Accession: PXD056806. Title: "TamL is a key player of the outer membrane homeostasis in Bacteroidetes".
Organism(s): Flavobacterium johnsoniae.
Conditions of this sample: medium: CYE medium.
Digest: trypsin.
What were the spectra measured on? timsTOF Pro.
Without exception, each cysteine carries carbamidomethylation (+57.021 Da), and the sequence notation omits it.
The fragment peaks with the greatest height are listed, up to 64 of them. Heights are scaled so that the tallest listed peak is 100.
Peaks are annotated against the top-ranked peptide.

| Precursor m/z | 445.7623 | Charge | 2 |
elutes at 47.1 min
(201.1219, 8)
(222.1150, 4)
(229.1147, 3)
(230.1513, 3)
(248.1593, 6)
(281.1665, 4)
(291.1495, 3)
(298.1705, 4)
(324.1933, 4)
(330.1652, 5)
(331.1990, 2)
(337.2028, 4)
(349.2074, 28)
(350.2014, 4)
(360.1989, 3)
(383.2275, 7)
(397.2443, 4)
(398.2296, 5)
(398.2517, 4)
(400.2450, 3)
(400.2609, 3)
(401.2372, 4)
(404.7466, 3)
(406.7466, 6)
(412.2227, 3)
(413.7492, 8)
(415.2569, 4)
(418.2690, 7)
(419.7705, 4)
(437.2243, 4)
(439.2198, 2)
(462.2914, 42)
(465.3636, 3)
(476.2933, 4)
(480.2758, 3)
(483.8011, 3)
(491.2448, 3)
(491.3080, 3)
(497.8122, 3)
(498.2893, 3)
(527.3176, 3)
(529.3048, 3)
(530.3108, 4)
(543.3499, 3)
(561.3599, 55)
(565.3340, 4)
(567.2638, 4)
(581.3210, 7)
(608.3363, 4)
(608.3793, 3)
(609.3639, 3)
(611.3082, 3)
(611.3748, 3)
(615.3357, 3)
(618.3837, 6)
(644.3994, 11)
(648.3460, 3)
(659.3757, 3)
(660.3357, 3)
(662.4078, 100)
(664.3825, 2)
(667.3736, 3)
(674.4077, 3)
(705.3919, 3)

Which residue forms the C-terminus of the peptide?
K, that is, lysine.

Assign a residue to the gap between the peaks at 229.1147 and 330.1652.
The spacing comes out at 101.0505. That corresponds to threonine (T), residue mass 101.0477.

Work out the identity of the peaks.
ion	m/z
a2	201.12
b2	229.11
y2-H2O	230.15
y2	248.16
b3	330.17
y3-H2O	331.20
y3	349.21
int. TVLT	415.26
y4	462.29
y5-H2O	543.35
y5	561.36
y6-H2O	644.40
y6	662.41

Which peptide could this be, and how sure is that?
- DLTVLTTK, probability 0.99